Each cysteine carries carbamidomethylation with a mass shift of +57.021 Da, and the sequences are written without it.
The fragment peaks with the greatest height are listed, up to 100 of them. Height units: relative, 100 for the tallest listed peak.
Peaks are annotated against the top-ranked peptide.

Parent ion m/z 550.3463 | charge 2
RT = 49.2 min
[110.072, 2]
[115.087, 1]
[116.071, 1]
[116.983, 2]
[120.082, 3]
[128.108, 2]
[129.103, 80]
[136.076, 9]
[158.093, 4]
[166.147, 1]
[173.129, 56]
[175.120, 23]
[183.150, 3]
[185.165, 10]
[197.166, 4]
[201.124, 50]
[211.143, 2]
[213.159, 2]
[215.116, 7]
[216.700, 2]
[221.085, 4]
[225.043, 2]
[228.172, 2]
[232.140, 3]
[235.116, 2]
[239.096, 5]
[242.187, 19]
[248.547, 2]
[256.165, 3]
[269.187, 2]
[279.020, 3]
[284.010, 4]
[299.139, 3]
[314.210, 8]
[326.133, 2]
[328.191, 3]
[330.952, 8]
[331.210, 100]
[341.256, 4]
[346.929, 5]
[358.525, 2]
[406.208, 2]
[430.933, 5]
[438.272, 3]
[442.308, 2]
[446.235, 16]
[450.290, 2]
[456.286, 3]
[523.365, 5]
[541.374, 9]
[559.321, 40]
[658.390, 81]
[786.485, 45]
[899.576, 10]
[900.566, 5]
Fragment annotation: 158.093 -> y1-NH3; 173.129 -> a2; 175.120 -> y1; 185.165 -> internal-VI-CO; 201.124 -> b2; 213.159 -> internal-VI; 215.116 -> y2-NH3; 228.172 -> internal-KV; 232.140 -> y2; 242.187 -> internal-IK; 314.210 -> b3; 331.210 -> y3; 341.256 -> internal-IKV; 442.308 -> b4; 446.235 -> y4; 450.290 -> y8(2+); 456.286 -> internal-KVID; 523.365 -> b5-H2O; 541.374 -> b5; 559.321 -> y5; 658.390 -> y6; 786.485 -> y7; 899.576 -> y8
Interpretation: SLIKVIDVGR
Certainty: 0.99
Modified residues: none; Chemical formula: C49H90N14O14; Precursor mass error: +1.8 ppm; Cleavages seen: 8 of 9; Protein's organism: Homo sapiens; Order taken from the database: S1-L2

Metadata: The sample was sourced from Homo sapiens. Method used for fragmentation: HCD.